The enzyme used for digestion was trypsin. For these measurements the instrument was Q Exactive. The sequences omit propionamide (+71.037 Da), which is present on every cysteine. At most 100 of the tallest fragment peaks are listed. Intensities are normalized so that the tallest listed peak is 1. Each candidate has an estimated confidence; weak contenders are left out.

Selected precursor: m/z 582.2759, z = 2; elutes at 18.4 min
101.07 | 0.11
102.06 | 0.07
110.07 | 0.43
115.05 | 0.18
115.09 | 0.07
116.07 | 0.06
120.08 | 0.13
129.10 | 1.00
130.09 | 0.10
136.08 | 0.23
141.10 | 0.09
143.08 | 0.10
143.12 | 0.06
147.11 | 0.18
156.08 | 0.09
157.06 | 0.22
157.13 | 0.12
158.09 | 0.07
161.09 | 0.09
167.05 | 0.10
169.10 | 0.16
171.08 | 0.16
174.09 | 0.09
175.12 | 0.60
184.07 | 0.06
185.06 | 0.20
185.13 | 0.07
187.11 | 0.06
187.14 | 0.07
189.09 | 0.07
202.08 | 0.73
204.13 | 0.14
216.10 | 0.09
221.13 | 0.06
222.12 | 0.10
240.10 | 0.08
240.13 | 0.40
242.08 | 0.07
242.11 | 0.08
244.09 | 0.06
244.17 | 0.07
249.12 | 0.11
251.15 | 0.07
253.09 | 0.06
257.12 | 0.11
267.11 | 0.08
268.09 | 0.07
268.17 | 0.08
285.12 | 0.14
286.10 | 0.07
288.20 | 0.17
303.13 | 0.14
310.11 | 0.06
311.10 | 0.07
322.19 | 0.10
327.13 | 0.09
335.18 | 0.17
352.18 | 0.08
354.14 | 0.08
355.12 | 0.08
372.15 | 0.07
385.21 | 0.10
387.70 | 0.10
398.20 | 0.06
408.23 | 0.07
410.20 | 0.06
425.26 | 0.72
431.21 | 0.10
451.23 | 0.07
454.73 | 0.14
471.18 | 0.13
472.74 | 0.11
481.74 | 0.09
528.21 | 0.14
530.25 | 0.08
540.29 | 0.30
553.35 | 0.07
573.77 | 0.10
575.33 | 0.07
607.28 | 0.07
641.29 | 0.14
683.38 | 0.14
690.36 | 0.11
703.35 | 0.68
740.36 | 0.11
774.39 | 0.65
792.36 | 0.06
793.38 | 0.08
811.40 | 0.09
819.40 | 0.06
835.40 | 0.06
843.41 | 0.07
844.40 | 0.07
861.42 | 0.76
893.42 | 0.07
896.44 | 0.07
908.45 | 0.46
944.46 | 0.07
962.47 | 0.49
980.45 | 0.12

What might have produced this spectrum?
SNTSAYDHLR
Certainty: almost certain
Other contenders: none close

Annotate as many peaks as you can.
175.12 (y1), 288.20 (y2), 425.26 (y3), 540.29 (y4), 703.35 (y5), 352.18 (y5++), 774.39 (y6), 387.70 (y6++), 861.42 (y7), 431.21 (y7++), 962.47 (y8), 481.74 (y8++), 202.08 (b2), 303.13 (b3), 158.09 (y1-NH3), 408.23 (y3-NH3), 843.41 (y7-H2O), 844.40 (y7-NH3), 944.46 (y8-H2O), 472.74 (y8-H2O++), 530.25 (y9-NH3++), 184.07 (b2-H2O), 185.06 (b2-NH3), 285.12 (b3-H2O), 286.10 (b3-NH3), 372.15 (b4-H2O), 174.09 (a2), 161.09 (int. TS-CO), 171.08 (int. TS-H2O), 189.09 (int. TS), 216.10 (int. NT), 251.15 (int. HL), 253.09 (int. DH), 110.07 (imm H), 136.08 (imm Y)

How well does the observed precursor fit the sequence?
The expected m/z is 582.2756, making the error +0.5 ppm.

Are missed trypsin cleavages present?
No missed sites.

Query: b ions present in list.
b2 and b3.